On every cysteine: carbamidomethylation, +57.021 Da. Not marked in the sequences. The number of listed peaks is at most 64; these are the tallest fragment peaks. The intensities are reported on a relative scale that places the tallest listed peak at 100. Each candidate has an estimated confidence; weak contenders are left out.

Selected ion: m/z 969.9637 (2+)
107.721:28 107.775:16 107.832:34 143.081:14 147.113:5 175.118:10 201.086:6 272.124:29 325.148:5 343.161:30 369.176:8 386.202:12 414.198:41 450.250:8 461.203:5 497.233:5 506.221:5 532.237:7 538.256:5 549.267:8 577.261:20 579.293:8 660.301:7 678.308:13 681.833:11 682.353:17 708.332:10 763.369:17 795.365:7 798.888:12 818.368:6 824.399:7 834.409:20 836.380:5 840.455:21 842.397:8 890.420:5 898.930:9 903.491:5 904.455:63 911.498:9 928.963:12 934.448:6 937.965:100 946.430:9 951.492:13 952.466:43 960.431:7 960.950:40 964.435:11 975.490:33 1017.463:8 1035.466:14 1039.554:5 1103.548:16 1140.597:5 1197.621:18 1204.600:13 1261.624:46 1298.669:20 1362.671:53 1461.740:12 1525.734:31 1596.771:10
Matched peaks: 147.113 = y1 +K; 450.250 = y3 +M[Oxidation]R; 579.293 = y4 +E; 708.332 = y5 +E; 904.455 = y7 +PV; 975.490 = y8 +A; 1103.548 = y9 +Q; 1204.600 = y10 +T; 1261.624 = y11 +G; 1362.671 = y12 +T; 681.833 = y12(2+); 1525.734 = y13 +Y; 763.369 = y13(2+); 1596.771 = y14 +A; 798.888 = y14(2+); 834.409 = y15(2+) +A; 898.930 = y16(2+) +E; 934.448 = y17(2+) +A; 143.081 = b2 +AA; 272.124 = b3 +E; 343.161 = b4 +A; 414.198 = b5 +A; 577.261 = b6 +Y; 678.308 = b7 +T; 836.380 = b9 +GT; 964.435 = b10 +Q; 1035.466 = b11 +A; 840.455 = y7-CH4SO; 911.498 = y8-CH4SO; 1039.554 = y9-CH4SO; 1140.597 = y10-CH4SO; 1197.621 = y11-CH4SO; 1298.669 = y12-CH4SO; 1461.740 = y13-CH4SO; 890.420 = y16-NH3(2+); 325.148 = b4-H2O; 660.301 = b7-H2O; 818.368 = b9-H2O; 946.430 = b10-H2O; 1017.463 = b11-H2O; 386.202 = a5; 549.267 = a6; 937.965 = prec-CH4SO(2+); 960.950 = prec-H2O(2+); 201.086 = AE internal
ID: AAEAAYTGTQAPVEEM[Oxidation]RK - very strong, 99%
Modified residues: oxidation on M16 | Explained intensity: 78% | Bonds covered: 15 of 17 | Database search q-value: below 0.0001

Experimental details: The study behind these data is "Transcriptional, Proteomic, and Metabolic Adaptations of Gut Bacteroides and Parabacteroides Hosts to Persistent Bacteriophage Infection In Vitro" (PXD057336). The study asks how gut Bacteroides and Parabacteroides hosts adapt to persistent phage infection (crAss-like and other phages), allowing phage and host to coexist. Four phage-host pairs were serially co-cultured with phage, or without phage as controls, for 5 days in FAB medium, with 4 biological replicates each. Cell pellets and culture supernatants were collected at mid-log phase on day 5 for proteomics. Digest: trypsin. MS instrument: Orbitrap Exploris 480 | fragmentation: HCD.